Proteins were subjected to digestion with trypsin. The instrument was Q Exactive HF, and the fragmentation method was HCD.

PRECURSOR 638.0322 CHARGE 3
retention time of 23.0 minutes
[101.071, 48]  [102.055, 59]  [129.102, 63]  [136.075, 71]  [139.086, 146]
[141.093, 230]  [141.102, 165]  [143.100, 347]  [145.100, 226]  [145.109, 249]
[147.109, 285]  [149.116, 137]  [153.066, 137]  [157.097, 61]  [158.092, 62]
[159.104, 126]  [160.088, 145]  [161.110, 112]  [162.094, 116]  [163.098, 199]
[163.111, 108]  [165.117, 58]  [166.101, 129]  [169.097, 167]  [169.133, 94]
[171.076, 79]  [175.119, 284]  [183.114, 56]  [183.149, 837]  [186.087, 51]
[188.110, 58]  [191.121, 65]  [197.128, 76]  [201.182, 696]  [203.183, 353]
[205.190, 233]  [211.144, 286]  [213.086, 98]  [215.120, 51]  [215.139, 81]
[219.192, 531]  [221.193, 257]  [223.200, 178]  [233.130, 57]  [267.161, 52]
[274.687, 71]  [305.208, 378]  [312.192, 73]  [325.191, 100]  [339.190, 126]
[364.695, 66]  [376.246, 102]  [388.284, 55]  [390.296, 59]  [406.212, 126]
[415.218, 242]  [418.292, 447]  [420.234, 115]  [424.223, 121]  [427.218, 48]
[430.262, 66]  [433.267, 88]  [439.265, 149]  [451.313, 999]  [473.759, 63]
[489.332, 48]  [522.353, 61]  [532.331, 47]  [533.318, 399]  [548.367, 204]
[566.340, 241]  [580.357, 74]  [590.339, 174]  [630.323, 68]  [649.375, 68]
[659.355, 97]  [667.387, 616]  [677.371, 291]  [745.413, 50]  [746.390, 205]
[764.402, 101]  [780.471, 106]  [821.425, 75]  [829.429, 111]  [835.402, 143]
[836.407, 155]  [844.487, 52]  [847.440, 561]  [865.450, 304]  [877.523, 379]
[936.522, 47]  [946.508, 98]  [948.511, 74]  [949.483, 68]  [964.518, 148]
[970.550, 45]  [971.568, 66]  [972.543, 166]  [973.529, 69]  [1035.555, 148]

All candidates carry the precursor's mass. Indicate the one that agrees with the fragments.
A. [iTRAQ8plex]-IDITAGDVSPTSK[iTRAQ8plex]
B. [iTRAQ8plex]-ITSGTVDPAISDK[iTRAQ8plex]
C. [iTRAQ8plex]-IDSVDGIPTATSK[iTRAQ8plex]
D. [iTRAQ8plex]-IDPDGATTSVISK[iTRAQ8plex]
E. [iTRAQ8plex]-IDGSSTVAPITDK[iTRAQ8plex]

Answer E: [iTRAQ8plex]-IDGSSTVAPITDK[iTRAQ8plex]. b and y ions matched in the spectrum: 3 for A, 3 for B, 3 for C, 4 for D and 14 for E.

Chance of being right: 99%
Fragment matches: 305.208 [cleaved tag] | 312.192 [int. PIT] | 325.191 [y3-H2O++] | 390.296 [a1] | 418.292 [b1] | 427.218 [int. PITD] | 430.262 [y5-H2O++] | 439.265 [y5++] | 451.313 [y1] | 533.318 [b2] | 566.340 [y2] | 590.339 [b3] | 649.375 [y3-H2O] | 659.355 [b4-H2O] | 667.387 [y3] | 677.371 [b4] | 746.390 [b5-H2O] | 764.402 [b5] | 780.471 [y4] | 847.440 [b6-H2O] | 865.450 [b6] | 877.523 [y5] | 936.522 [a7] | 946.508 [b7-H2O] | 964.518 [b7] | 1035.555 [b8]